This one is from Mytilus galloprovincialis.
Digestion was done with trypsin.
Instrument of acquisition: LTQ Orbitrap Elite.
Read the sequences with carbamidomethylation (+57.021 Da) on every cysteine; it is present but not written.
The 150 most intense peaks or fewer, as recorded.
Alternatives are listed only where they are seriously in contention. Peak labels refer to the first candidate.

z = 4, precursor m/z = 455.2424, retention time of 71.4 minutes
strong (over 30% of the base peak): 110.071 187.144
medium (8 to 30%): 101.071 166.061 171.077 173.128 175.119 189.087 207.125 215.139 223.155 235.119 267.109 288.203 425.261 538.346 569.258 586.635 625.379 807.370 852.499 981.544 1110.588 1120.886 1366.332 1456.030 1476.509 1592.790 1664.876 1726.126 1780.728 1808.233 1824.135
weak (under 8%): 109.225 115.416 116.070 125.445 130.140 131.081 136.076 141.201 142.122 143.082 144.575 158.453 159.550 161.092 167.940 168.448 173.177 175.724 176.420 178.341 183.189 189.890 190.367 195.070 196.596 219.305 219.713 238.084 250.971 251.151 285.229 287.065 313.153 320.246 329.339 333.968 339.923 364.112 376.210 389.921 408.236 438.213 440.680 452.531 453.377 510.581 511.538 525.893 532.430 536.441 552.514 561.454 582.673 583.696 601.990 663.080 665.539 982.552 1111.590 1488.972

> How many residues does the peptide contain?
16 residues in total.

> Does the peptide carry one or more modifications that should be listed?
None to report.

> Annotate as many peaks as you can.
  187.14 a(2)
  110.07 immonium H
  1110.59 y(9)
  175.12 y(1)
  981.54 y(8)
  425.26 y(3)
  625.38 y(5)
  852.50 y(7)
  215.14 b(2)
  538.35 y(4)
  288.20 y(2)
  408.24 y(3)-NH3
  982.55 y(8)+i
  1111.59 y(9)+i

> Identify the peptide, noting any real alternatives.
TLTSAPHEENLSLHIR
Posterior probability: 0.99

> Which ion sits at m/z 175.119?
That's y(1) at m/z 175.119, in other words the last residue (R), charge 1+.

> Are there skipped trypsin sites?
Zero.